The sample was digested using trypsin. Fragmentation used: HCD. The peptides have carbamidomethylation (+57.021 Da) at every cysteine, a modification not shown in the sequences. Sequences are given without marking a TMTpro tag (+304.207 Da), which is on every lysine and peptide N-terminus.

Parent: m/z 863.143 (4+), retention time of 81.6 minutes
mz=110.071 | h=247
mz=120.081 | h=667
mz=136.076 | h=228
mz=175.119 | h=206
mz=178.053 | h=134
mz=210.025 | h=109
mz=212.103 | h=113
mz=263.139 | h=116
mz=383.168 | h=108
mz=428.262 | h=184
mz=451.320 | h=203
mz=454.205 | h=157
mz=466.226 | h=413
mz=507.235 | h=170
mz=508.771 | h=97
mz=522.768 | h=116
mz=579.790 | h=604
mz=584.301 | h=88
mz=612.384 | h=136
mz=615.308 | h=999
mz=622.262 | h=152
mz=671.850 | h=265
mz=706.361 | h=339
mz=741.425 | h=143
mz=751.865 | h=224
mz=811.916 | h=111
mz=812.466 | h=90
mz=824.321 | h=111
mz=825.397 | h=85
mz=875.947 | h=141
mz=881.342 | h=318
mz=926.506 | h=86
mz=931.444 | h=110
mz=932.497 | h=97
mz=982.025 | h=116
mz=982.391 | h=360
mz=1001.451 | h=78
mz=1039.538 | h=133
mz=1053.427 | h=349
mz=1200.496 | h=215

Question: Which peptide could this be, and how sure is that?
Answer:
* TGHESDINAICFFPNGNAFATGSDDATCR	very high, 99%

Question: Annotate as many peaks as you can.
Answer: 110.071 [immonium H], 120.081 [immonium F], 175.119 [y1], 212.103 [int(PN)], 383.168 [int(PNGN)], 454.205 [int(PNGNA)], 466.226 [b6^2+], 507.235 [y4], 522.768 [b7^2+], 579.790 [b8^2+], 615.308 [b9^2+], 622.262 [y5], 671.850 [b10^2+], 751.865 [b11^2+], 824.321 [y7], 825.397 [b12^2+], 881.342 [y8], 931.444 [b6], 982.391 [y9], 1053.427 [y10], 1200.496 [y11]

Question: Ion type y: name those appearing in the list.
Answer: y1, y4, y5, y7, y8, y9, y10 and y11.